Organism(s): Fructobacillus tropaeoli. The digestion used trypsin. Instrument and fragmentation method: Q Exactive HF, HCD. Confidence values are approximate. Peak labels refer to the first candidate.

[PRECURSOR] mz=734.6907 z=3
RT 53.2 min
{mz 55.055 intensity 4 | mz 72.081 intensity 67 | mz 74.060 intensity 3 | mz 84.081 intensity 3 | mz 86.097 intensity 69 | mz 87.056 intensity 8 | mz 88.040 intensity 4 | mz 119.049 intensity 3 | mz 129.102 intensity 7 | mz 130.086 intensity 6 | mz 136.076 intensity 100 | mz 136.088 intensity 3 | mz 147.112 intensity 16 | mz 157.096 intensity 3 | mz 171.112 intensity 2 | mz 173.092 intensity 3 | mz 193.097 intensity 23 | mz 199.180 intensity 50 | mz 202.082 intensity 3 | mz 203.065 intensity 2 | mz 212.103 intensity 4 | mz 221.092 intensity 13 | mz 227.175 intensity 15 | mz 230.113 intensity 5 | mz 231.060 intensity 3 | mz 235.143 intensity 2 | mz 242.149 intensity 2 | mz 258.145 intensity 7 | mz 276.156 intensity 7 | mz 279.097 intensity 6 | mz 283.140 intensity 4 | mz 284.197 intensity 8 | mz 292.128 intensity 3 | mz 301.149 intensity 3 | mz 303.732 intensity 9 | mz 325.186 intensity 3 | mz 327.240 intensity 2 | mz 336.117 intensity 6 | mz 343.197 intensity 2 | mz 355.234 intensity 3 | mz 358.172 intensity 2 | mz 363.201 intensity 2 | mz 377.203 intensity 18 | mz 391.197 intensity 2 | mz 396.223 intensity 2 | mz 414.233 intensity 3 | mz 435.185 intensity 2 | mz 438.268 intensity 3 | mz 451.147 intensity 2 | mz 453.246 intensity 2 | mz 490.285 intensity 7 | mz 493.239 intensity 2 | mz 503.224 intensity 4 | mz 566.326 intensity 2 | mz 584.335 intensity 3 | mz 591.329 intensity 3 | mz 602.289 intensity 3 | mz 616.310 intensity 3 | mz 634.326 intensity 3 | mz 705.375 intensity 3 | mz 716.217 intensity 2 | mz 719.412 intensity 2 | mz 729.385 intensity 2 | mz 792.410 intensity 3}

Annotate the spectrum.
72.081 (V immonium); 74.060 (y1++); 84.081 (K-NH3 immonium); 86.097 (L/I immonium); 87.056 (N immonium); 88.040 (D immonium); 129.102 (y1-H2O); 130.086 (y1-NH3); 136.076 (Y immonium); 147.112 (y1); 157.096 (int(VG)); 171.112 (int(IG)); 173.092 (int(AT)); 193.097 (int(GY-CO)); 199.180 (a2); 202.082 (int(NS)); 203.065 (int(DD-CO)); 212.103 (int(GAT-H2O)); 221.092 (int(GY)); 227.175 (b2); 230.113 (int(GAT)); 231.060 (int(DD)); 242.149 (int(IGA)); 258.145 (y2-H2O); 276.156 (y2); 279.097 (int(YD)); 284.197 (b3); 292.128 (int(AGY)); 301.149 (int(GATA)); 327.240 (a4); 336.117 (int(GYD)); 343.197 (int(IGAT)); 355.234 (b4); 377.203 (y3); 391.197 (int(AGYV)); 435.185 (int(VGYD)); 438.268 (b5-H2O); 451.147 (int(GYDD)); 490.285 (y4); 566.326 (b7-H2O); 584.335 (b7); 591.329 (y5); 705.375 (y6); 729.385 (b8-H2O); 792.410 (y7)

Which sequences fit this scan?
LIGATAGYVGYDDNSNTLTEK, firm

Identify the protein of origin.
ATP-binding subunit ClpA (ClpA) (FTRO_0080070, A0A3F3H4L1), residues 504 to 524.

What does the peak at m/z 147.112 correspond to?
The ion y1 gives the peak at m/z 147.112; it corresponds to the last residue (K), charge 1+.

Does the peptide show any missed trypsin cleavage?
Missed sites: 0.